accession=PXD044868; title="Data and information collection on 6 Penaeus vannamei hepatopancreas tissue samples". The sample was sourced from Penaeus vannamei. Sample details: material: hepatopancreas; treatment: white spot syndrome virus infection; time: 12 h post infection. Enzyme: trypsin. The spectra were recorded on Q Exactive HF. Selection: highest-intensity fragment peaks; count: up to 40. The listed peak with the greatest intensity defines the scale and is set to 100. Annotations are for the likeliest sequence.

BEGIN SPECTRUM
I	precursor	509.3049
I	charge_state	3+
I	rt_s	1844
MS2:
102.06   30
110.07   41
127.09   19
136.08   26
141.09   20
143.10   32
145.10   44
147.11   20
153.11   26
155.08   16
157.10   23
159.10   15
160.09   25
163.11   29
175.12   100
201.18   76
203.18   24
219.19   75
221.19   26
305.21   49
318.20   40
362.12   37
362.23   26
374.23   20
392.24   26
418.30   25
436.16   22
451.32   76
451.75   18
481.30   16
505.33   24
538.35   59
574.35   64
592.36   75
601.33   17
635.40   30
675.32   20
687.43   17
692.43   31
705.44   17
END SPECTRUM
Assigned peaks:
mz,ion
102.06,E immonium
318.20,y3++
392.24,b1+
451.32,y1+
505.33,b2+
538.35,y2+
574.35,b3-H2O+
592.36,b3+
635.40,y3+
687.43,b4-H2O+
692.43,y4+
705.44,b4+
Sequences that fit:
- [iTRAQ8plex]-SLSIEGPSK[iTRAQ8plex] | firm
Formula: C53[13C]14H116N16[15N]2O21; Share of listed intensity explained: 36%; Bond coverage: 8 of 8; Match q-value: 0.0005; Source protein: Putative filamin-A isoform X4 (C7M84_021889, A0A3R7Q393); Protein positions: 352-360; Neutral mass: 1524.893 Da; Residues the ladder does not order: none